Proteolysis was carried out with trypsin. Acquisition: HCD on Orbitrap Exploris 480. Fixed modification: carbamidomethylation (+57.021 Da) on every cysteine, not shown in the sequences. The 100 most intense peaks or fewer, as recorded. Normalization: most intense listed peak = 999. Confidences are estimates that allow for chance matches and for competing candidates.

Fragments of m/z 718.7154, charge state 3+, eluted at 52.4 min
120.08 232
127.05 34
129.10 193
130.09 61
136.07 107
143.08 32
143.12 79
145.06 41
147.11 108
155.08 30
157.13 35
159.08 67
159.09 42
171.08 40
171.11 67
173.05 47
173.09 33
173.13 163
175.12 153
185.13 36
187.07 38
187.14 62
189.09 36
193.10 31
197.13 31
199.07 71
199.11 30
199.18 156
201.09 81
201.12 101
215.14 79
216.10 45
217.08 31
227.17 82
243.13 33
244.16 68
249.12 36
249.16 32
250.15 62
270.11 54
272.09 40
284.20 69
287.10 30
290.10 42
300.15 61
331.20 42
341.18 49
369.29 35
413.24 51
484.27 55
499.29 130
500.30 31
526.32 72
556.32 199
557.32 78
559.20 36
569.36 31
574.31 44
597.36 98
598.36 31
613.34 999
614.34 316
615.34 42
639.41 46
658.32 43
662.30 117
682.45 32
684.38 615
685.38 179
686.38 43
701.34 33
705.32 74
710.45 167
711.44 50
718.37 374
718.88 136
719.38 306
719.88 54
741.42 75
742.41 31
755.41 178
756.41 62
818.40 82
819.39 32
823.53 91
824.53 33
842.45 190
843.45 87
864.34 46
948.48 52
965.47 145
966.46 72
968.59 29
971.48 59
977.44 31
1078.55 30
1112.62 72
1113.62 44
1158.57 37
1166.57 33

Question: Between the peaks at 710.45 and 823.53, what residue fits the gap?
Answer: Observed 113.08, residue mass 113.08, matched to leucine or isoleucine (L/I).

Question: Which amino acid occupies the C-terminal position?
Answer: Arginine, i.e. R.

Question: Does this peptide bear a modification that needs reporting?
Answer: Negative.

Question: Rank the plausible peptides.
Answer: LLGLELALSSDAESAAGGPAGVR (confidence 99%)

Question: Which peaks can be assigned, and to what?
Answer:
y7	613.34
y8	684.38
y7 isotope	614.34
y6	556.32
y10	842.45
y8 isotope	685.38
y9	755.41
b7	710.45
int(LS-CO)	173.13
a2	199.18
y1	175.12
y5	499.29
int(LS)	201.12
b8	823.53
y10 isotope	843.45
b2	227.17
int(AE)	201.09
int(LE-CO)	215.14
int(LG-CO)	143.12
y6 isotope	557.32
b5	526.32
b11	1112.62
int(ES-H2O)	199.07
b3	284.20
int(LG)	171.11
int(SA)	159.08
y9 isotope	756.41
y5(2+)	250.15
int(GLE)	300.15
y11	971.48
int(LGLE)	413.24
b6	639.41
b11 isotope	1113.62
y3	331.20
int(SSD)	290.10
y7 2nd isotope	615.34
int(SSD-H2O)	272.09
int(DA)	187.07
int(ES-CO)	189.09
int(LA)	185.13
int(LA-CO)	157.13
int(LE)	243.13
int(AE-CO)	173.09
b8 isotope	824.53
int(AA)	143.08
a7	682.45
y5 isotope	500.30
int(ES)	217.08
int(GP)	155.08

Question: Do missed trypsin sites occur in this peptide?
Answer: No missed sites.

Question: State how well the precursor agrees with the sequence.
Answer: The error is -3.9 ppm relative to the theoretical m/z of 718.7182.

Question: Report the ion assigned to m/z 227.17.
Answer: The identity of the m/z 227.17 peak is b2: the first 2 residues (LL), charge 1+.

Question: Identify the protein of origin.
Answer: Microtubule cross-linking factor 2 (MTCL2, O94964), residues 133 to 155.